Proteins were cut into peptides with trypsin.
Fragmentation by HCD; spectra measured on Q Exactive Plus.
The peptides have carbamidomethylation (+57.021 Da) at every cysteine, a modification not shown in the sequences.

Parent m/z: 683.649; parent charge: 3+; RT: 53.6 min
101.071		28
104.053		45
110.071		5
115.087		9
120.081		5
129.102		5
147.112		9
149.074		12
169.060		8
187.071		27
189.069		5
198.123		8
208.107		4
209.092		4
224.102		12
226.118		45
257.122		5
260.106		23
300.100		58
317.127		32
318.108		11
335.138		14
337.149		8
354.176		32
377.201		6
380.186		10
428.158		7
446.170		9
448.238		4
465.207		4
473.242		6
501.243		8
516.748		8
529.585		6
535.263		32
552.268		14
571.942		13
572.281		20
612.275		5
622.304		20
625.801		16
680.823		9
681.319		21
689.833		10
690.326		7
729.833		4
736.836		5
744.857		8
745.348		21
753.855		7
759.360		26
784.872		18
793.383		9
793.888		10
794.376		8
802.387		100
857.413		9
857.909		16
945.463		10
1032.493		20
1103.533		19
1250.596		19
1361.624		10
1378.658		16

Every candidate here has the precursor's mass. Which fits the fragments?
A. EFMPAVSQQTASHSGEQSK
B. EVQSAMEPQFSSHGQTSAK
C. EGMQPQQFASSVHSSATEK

Candidate C: EGMQPQQFASSVHSSATEK. Number of matched b and y ions: 1 for A, 2 for B and 21 for C.

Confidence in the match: 99%
Matched peaks: immonium Q at 101.071, immonium M at 104.053, immonium H at 110.071, immonium F at 120.081, y1-H2O at 129.102, y1 at 147.112, b2-H2O at 169.060, b2 at 187.071, internal GM at 189.069, internal QP-CO at 198.123, internal QP at 226.118, internal QQ at 257.122, internal MQ at 260.106, b3-H2O at 300.100, internal GMQ at 317.127, b3 at 318.108, internal QPQ at 354.176, y3 at 377.201, y7(2+) at 380.186, b4-H2O at 428.158, b4 at 446.170, y4 at 448.238, internal PQQF at 501.243, y10(2+) at 516.748, y5 at 535.263, y11(2+) at 552.268, internal PQQFA at 572.281, y6 at 622.304, y12(2+) at 625.801, y13-H2O(2+) at 680.823, y13-NH3(2+) at 681.319, y13(2+) at 689.833, y14-H2O(2+) at 744.857, y14-NH3(2+) at 745.348, y14(2+) at 753.855, y7 at 759.360, y15-H2O(2+) at 793.383, y15-H2O(2+) 13C at 793.888, y15(2+) at 802.387, y16-H2O(2+) at 857.413, y16-NH3(2+) at 857.909, y9 at 945.463, y10 at 1032.493, y11 at 1103.533, y12 at 1250.596, y13-NH3 at 1361.624, y13 at 1378.658